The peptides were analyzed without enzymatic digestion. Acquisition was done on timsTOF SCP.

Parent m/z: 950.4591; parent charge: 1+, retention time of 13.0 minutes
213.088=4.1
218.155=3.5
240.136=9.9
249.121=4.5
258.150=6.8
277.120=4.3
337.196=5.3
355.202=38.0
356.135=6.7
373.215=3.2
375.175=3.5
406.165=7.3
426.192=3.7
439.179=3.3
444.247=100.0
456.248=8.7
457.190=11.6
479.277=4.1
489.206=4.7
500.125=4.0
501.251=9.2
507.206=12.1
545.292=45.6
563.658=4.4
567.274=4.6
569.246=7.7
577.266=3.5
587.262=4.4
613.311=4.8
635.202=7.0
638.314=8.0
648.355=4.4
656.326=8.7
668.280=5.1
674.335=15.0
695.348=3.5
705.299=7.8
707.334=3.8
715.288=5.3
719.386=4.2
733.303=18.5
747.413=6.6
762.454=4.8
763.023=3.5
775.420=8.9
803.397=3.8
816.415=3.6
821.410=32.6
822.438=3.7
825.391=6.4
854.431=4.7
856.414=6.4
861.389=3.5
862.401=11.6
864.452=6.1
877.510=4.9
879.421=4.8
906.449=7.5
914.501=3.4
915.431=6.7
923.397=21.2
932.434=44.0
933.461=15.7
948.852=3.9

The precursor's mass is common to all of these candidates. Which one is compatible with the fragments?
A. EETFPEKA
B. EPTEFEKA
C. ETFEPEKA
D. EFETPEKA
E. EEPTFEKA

The answer is EFETPEKA, option D. The matched b and y ions number 6 for A, 5 for B, 6 for C, 10 for D and 6 for E.

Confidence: very strong
Ions assigned:
y2 218.155
y4 444.247
y5 545.292
y6 674.335
y7 821.410
b2 277.120
b3 406.165
b4 507.206
b6 733.303
b7 861.389
y6-H2O 656.326
y7-H2O 803.397
b4-H2O 489.206
b6-H2O 715.288
a2 249.121
p-H2O 932.434
internal EK-H2O 240.136
internal EK 258.150
internal PEK 355.202
internal TPEK 456.248
internal ETPE 457.190